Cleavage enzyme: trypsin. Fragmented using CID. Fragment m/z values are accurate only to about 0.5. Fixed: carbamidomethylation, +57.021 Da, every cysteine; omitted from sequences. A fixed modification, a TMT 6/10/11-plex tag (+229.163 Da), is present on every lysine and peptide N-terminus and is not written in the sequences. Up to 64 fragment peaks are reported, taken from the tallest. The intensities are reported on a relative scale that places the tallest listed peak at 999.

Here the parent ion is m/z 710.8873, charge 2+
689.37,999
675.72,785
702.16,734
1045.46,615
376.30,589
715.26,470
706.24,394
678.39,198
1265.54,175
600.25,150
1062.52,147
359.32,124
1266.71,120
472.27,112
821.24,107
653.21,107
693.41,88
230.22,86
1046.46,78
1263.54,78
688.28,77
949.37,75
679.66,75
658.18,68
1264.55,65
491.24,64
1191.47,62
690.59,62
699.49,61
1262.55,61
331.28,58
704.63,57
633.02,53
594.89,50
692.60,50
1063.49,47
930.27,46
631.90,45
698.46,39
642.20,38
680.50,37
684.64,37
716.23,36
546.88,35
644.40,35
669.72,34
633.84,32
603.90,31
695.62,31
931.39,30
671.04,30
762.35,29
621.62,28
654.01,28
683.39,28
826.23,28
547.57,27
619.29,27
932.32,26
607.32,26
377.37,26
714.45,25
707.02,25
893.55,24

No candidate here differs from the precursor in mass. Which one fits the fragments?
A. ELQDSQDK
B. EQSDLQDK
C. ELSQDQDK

The answer is ELQDSQDK, option A. The b and y ions that match come to 13 for A, 8 for B and 9 for C.

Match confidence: secure, 99%
Peak assignments: [(331.28, "a1"), (359.32, "b1 or y1-NH3"), (376.30, "y1"), (377.37, "y1 M+1"), (472.27, "b2"), (491.24, "y2"), (600.25, "b3"), (619.29, "y3"), (688.28, "y4-H2O"), (689.37, "y4-NH3"), (702.16, "p-H2O(2+)"), (706.24, "y4"), (715.26, "b4"), (716.23, "b4 M+1"), (821.24, "y5"), (930.27, "b6"), (949.37, "y6"), (1045.46, "b7"), (1046.46, "b7 M+1"), (1062.52, "y7"), (1063.49, "y7 M+1")]